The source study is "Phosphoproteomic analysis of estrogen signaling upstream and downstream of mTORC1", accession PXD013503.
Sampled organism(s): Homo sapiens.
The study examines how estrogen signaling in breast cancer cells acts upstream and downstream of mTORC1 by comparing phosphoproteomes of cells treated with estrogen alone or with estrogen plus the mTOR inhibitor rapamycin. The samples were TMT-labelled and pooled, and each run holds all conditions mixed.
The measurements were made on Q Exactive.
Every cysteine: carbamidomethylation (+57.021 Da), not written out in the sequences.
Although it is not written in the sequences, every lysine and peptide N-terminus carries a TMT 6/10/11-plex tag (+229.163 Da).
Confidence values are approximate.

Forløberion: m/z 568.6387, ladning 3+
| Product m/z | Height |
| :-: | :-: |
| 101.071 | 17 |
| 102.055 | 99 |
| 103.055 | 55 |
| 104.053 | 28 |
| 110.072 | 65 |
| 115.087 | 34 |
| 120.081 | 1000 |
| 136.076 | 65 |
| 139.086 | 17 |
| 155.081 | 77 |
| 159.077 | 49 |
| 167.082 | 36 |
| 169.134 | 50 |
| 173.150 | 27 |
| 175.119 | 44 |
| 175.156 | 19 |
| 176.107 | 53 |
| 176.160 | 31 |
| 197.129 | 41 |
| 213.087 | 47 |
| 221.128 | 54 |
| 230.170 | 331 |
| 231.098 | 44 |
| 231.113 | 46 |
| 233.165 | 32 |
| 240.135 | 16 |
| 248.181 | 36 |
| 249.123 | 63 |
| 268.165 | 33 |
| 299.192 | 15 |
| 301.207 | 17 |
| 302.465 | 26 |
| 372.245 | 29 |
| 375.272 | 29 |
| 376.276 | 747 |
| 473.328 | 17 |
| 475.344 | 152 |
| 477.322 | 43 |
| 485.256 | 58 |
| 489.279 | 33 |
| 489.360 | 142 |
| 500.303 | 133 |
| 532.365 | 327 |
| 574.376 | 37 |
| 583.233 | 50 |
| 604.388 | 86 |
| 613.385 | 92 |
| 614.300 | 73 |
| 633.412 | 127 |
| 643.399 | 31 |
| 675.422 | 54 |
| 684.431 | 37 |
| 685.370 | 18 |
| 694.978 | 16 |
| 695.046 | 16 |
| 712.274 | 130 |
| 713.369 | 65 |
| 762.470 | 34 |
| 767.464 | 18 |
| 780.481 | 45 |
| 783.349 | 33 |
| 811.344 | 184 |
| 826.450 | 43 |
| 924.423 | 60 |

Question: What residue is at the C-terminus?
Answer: Lysine (K)

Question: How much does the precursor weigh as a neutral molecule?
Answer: That works out to 1702.894 Da: (m/z − 1.00728) × 3.

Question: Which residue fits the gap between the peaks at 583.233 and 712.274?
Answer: The gap is 129.041, which matches glutamate (E), residue mass 129.043.

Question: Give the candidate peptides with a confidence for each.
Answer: S[Phospho]ADEVLFTGVK
Chance of being right: 99%

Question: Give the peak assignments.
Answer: 376.276 (y1), 475.344 (y2), 532.365 (y3), 633.412 (y4), 780.481 (y5), 583.233 (b3), 712.274 (b4), 811.344 (b5), 924.423 (b6), 762.470 (y5-H2O), 485.256 (b3-H3PO4), 614.300 (b4-H3PO4), 713.369 (b5-H3PO4), 826.450 (b6-H3PO4), 783.349 (a5), 159.077 (internal TG), 221.128 (internal FT-CO), 231.113 (internal FT-H2O), 249.123 (internal FT), 102.055 (Imm-E), 120.081 (Imm-F), 230.170 (whole tag)

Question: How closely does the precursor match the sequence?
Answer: The expected m/z is 568.6389, making the error -0.3 ppm.

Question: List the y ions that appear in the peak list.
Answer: y1, y2, y3, y4 and y5.